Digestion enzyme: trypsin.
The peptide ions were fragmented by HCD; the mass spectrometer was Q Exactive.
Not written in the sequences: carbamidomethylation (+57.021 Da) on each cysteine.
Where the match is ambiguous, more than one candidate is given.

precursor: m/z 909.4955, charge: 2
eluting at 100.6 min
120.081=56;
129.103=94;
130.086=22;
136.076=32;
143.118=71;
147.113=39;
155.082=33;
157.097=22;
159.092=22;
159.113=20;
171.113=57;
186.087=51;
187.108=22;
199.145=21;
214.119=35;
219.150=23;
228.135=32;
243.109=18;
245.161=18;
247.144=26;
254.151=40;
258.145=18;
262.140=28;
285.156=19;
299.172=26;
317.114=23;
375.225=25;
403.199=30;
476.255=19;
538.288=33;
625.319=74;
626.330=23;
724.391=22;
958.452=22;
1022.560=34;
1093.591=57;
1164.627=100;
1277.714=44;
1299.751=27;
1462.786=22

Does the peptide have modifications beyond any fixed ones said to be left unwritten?
No modifications to list.

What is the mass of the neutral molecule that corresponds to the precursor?
Evaluating 2 × (m/z − 1.00728) gives 1816.976 Da.

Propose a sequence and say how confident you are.
* AVGQGQIAALNAVSYLDK, 99%

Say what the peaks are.
129.103 -> y1-18, 130.086 -> y1-17, 136.076 -> Y immonium, 143.118 -> a2, 147.113 -> y1, 157.097 -> VG internal, 159.113 -> VS-28 internal, 171.113 -> b2, 186.087 -> GQ internal, 187.108 -> VS internal, 228.135 -> b3, 243.109 -> GQG internal, 258.145 -> AVS internal, 262.140 -> y2, 285.156 -> VGQ internal, 299.172 -> GQI internal, 375.225 -> y3, 538.288 -> y4, 625.319 -> y5, 724.391 -> y6, 1022.560 -> y9, 1093.591 -> y10, 1164.627 -> y11, 1277.714 -> y12, 1462.786 -> y14

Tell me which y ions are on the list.
y1, y2, y3, y4, y5, y6, y9, y10, y11, y12 and y14.

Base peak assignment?
m/z 1164.627 represents y11, namely the last 11 residues (AALNAVSYLDK), charge 1+.

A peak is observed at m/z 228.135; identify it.
m/z: 228.135 | Ion: b3 | Description: the first 3 residues (AVG), charge 1+